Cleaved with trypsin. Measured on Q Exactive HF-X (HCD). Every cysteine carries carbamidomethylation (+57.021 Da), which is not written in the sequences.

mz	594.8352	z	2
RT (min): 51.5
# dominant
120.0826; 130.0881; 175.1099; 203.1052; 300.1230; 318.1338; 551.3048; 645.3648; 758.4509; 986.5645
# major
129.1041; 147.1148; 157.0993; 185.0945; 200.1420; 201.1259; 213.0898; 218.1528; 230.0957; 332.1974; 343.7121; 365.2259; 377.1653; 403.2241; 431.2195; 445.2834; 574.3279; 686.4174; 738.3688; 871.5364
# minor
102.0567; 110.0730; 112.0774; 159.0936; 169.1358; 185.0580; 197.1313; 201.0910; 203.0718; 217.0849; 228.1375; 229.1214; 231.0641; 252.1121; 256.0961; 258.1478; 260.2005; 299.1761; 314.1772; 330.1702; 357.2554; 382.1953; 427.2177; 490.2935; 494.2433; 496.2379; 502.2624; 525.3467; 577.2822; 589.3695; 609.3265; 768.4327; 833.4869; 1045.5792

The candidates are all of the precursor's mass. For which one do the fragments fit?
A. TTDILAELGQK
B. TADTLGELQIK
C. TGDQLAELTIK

Answer: A (TTDILAELGQK). Count of matched b and y ions: 11 for A, 2 for B and 2 for C.

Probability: 99%
Interpreted peaks:
  147.1148 y1
  332.1974 y3
  445.2834 y4
  574.3279 y5
  645.3648 y6
  758.4509 y7
  871.5364 y8
  986.5645 y9
  203.1052 b2
  318.1338 b3
  431.2195 b4
  129.1041 y1-H2O
  130.0881 y1-NH3
  258.1478 y2-NH3
  314.1772 y6-H2O^2
  185.0945 b2-H2O
  300.1230 b3-H2O
  175.1099 a2
  403.2241 a4
  201.0910 int AE
  201.1259 int DI-CO
  217.0849 int TD
  229.1214 int DI
  299.1761 int LGQ
  330.1702 int TDI
  102.0567 imm(E)